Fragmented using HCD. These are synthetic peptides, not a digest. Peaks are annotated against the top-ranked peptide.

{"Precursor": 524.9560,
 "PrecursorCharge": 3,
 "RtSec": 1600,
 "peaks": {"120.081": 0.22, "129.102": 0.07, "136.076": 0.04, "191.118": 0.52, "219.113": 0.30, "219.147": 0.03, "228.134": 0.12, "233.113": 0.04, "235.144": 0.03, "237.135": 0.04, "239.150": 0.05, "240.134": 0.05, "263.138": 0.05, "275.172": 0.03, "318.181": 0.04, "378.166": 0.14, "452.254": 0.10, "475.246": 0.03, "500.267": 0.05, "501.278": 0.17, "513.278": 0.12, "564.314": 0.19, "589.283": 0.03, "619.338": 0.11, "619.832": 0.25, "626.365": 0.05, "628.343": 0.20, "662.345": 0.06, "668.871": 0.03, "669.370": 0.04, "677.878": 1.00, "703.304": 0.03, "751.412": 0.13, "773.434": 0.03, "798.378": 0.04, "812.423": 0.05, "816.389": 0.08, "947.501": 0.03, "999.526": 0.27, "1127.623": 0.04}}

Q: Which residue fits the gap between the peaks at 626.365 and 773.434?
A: The step is 147.069; phenylalanine (F) has residue mass 147.068 and matches it.

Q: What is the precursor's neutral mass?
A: Evaluating 3 × (m/z − 1.00728) gives 1571.846 Da.

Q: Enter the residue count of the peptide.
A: 13 residues long.

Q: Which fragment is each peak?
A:
275.172,y2 +QK
513.278,y4 +TH
626.365,y5 +I
773.434,y6 +F
999.526,y8 +PE
500.267,y8(2+)
1127.623,y9 +K
564.314,y9(2+)
628.343,y10(2+) +Q
677.878,y11(2+) +V
452.254,y11(3+)
751.412,y12(2+) +F
501.278,y12(3+)
219.113,b2 +AF
318.181,b3 +V
947.501,b8
129.102,y1-H2O
619.338,y10-H2O(2+)
619.832,y10-NH3(2+)
668.871,y11-H2O(2+)
669.370,y11-NH3(2+)
191.118,a2
228.134,internal VQ
120.081,imm(F)

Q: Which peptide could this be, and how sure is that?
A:
  AFVQKPEFITHQK	confident, 99%